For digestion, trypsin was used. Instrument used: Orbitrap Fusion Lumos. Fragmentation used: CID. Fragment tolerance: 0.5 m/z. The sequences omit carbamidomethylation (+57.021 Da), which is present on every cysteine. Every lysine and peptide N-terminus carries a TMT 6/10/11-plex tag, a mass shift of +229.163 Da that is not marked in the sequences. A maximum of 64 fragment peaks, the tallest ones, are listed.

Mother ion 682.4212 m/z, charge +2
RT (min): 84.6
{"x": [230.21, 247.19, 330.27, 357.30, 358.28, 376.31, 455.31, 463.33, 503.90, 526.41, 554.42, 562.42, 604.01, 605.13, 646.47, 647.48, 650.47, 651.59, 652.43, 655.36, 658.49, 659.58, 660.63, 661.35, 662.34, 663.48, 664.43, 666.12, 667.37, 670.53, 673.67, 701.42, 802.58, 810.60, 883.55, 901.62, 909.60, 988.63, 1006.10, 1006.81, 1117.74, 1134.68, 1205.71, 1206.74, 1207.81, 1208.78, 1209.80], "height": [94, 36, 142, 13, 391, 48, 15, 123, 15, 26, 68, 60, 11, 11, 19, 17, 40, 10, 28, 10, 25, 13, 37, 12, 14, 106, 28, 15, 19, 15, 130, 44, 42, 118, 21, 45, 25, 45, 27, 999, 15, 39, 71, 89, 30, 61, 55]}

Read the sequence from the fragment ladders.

At charge 2+, a precursor m/z of 682.4212 gives a neutral mass of 1362.828 Da.

Stepping through the y ions from the C-terminus, beginning from water plus a proton (19.018):
y1 376.31: +357.29 = K(+229.16)
y2 463.33: +87.02 = S
y3 562.42: +99.09 = V
y4 663.48: +101.06 = T
y5 810.60: +147.12 = F
y6 909.60: +99.00 = V
y7 1006.81: +97.21 = P
Final y -> MH+: 357.03 = Q with the terminal +229.16

b ladder (N-terminus first), start = proton (1.007):
b1 358.28: +357.27 = Q with the terminal +229.16
b2 455.31: +97.03 = P
b3 554.42: +99.11 = V
b4 701.42: +147.00 = F
b5 802.58: +101.16 = T
b6 901.62: +99.04 = V
Step from the final b ion to the whole peptide (MH+ - H2O): 444.20 = possibly K(+229.16) + S

The peptide QPVFTVSK is the match, with a theoretical mass of 1362.828 Da.

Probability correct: 0.99
Interpreted peaks: y7 (1006.81), b1 (358.28), a1 (330.27), parent-H2O++ (673.67), y2 (463.33), y5 (810.60), y4 (663.48), b3 (554.42), y3 (562.42), y1 (376.31), b6 (901.62), b4 (701.42), b5 (802.58), y4 iso1 (664.43), a3 (526.41), y6 (909.60), b6-H2O (883.55), b2 (455.31)